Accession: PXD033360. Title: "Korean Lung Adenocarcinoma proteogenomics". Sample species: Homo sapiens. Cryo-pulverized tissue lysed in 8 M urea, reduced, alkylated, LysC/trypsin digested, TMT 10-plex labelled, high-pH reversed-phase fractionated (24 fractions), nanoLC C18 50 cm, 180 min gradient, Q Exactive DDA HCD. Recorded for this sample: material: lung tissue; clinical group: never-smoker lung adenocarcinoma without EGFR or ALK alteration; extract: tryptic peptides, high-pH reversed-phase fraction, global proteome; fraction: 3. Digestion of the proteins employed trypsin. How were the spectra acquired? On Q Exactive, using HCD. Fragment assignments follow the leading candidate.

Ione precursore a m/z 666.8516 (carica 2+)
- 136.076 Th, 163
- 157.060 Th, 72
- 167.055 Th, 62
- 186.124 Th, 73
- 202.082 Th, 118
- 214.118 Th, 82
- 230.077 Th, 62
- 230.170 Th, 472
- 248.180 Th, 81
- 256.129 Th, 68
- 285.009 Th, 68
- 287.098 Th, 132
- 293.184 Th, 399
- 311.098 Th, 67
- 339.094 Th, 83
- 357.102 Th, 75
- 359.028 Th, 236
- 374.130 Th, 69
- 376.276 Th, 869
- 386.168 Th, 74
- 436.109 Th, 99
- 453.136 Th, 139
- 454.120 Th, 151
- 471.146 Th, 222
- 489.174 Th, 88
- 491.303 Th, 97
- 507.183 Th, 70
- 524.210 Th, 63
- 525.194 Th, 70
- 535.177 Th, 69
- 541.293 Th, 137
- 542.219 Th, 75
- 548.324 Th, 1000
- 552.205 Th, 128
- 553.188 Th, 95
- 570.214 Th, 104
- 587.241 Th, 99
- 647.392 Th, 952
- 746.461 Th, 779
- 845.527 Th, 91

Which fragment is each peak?
y1 +K[+229.1629] 376.276; y2 +D 491.303; y3 +G 548.324; y4 +V 647.392; y5 +V 746.461; y6 +V 845.527; b2 +SN 202.082; b4 +GD 374.130; b6 +NV 587.241; b4-NH3 357.102; b5-NH3 471.146; b6-NH3 570.214; NV-CO internal 186.124; NV internal 214.118; DN internal 230.077; NGD internal 287.098; GDNV internal 386.168; whole tag 230.170

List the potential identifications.
1) SNGDNVVVGDK[+229.1629] - firm, 99%

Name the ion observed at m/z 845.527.
m/z 845.527, ion y6, the last 6 residues (VVVGDK), charge 1+.